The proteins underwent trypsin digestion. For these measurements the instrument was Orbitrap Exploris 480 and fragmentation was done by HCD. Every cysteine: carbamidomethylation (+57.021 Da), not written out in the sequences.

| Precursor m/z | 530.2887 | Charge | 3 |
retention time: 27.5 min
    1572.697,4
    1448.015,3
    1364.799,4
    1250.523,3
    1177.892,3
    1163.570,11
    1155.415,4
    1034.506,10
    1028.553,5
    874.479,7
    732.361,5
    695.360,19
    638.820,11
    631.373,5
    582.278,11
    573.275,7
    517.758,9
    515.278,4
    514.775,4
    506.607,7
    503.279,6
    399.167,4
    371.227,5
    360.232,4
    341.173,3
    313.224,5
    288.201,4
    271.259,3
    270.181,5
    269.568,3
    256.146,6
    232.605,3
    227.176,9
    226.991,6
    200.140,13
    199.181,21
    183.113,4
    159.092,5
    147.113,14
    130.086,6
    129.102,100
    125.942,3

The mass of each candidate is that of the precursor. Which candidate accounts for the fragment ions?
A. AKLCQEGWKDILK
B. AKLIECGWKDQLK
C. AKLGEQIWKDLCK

Pick B, AKLIECGWKDQLK. For the b and y ions, the match counts are 5 for A, 11 for B and 5 for C.

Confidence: very high, 99%
Labelled peaks: 129.102 (y(1)-H2O); 130.086 (y(1)-NH3); 147.113 (y(1)); 159.092 (W immonium); 183.113 (b(2)-NH3); 199.181 (internal LI-CO); 200.140 (b(2)); 227.176 (internal LI); 313.224 (b(3)); 371.227 (y(3)-NH3); 503.279 (y(4)); 506.607 (y(12)^3); 517.758 (y(8)^2); 573.275 (y(9)-H2O^2); 582.278 (y(9)^2); 631.373 (y(5)); 638.820 (y(10)^2); 695.360 (y(11)^2); 874.479 (y(7)); 1034.506 (y(8))